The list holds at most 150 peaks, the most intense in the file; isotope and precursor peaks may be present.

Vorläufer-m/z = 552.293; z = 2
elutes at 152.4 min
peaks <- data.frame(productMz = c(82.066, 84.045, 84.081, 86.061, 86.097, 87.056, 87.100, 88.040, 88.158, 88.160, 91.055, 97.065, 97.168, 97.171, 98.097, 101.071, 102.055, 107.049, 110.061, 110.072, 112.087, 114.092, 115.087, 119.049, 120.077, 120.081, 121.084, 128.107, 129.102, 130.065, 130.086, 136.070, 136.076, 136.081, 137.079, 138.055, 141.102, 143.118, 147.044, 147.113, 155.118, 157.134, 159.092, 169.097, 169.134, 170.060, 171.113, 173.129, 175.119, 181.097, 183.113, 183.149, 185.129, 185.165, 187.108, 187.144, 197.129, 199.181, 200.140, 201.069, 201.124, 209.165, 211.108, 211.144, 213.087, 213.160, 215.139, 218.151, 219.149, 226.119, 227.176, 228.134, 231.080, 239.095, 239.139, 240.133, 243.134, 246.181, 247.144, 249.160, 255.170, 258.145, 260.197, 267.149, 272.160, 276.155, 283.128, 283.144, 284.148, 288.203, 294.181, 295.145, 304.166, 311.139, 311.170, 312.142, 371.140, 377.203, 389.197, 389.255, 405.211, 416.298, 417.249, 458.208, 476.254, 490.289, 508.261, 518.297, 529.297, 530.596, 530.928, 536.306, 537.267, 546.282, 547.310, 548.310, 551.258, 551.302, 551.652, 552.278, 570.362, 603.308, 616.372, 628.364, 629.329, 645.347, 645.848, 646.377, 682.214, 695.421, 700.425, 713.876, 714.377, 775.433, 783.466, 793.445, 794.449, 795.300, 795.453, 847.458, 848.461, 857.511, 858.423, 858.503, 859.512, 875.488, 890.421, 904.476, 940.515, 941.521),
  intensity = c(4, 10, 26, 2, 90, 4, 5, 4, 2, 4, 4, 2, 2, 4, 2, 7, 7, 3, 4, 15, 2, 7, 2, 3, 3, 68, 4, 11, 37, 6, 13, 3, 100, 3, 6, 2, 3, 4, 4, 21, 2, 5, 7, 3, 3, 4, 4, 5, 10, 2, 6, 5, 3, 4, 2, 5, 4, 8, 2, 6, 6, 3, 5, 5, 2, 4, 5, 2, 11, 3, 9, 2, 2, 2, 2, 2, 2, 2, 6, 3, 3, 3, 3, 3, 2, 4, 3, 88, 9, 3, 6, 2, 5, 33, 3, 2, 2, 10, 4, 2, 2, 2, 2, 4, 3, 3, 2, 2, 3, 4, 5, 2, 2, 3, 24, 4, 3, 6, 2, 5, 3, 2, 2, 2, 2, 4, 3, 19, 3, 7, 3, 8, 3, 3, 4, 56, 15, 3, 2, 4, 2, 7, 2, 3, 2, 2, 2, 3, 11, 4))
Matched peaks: y1 +K (147.113); y2 +E (276.155); y3 +T (377.203); y4 +L (490.289); y5 +G (547.310); y6 +V (646.377); y7 +F (793.445); y8 +F (940.515); b2 +YF (311.139); b3 +F (458.208); y1-18 (129.102); y1-17 (130.086); y2-18 (258.145); y5-18 (529.297); y6-18 (628.364); y7-18 (775.433); a2 (283.144); internal GL-28 (143.118); internal GL (171.113); internal LT-28 (187.144); internal LT-18 (197.129); internal LT (215.139); internal FV-28 (219.149); internal FV (247.144); internal FF-28 (267.149); internal GLT (272.160); internal FF (295.145); internal FVG (304.166); internal FVGL (417.249); imm. E-18 (84.045); imm. K-17 (84.081); imm. L/I (86.097); imm. E (102.055); imm. F (120.081); imm. Y (136.076); imm. L/I 13C (87.100); imm. F 13C (121.084); imm. Y 13C (137.079); a2 13C (284.148); b2 13C (312.142); y5 13C (548.310); y7 13C (794.449); y7 13C2 (795.453); y8 13C (941.521)
Shortlist: {"YFFVGLTEK": 0.99}
Calculated monoisotopic mass: 1102.5699 Da
Matched intensity: 66%
Cleavages seen: 8 of 8
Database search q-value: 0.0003
Order not shown by the fragments: none

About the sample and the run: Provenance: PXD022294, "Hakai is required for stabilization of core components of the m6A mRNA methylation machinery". The sample under study is from Drosophila melanogaster. Cleavage enzyme: trypsin. Spectra from Q Exactive Plus, fragmentation method HCD.